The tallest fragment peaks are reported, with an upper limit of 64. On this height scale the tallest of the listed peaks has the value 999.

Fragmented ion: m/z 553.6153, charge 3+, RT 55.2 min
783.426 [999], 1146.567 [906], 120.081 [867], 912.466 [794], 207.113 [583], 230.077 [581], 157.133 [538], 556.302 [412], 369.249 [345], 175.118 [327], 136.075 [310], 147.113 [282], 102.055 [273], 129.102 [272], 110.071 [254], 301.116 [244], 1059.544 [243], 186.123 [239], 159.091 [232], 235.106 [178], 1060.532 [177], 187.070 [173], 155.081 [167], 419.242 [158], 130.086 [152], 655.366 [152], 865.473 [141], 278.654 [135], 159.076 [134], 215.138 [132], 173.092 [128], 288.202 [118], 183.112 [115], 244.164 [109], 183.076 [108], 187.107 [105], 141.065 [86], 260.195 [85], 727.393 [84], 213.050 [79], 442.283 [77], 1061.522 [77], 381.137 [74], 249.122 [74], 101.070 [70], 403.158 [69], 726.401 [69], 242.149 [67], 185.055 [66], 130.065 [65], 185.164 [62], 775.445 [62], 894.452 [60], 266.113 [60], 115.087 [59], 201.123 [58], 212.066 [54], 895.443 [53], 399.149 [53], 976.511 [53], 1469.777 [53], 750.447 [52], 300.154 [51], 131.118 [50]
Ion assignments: imm. E 102.055, imm. H 110.071, imm. F 120.081, a2 157.133, int AD-CO 159.076, y1 175.118, int AD 187.070, int VS 187.107, int SF-CO 207.113, int DN 230.077, int SF 235.106, y4^2 278.654, y2 288.202, b3 300.154, int ADN 301.116, y3 419.242, y4 556.302, y5 655.366, y6 726.401, y7 783.426, y8-H2O 894.452, y8-NH3 895.443, y8 912.466, y9 1059.544, y10 1146.567
Sequence: IADNVSFEGAVHMIR, probability 0.99
Error: -0.3 ppm
Cleavages seen: 11 of 14
From protein: Polymer-forming cytoskeletal protein (HMPREF9195_02099, A0AA87NPF6)
Residues whose order the peaks leave open: I1-D3, N4-V5

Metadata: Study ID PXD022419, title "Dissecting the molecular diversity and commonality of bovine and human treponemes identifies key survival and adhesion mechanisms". Sample conditions: material: cell pellet. The enzyme used for digestion was trypsin. The peptides were measured on Q Exactive.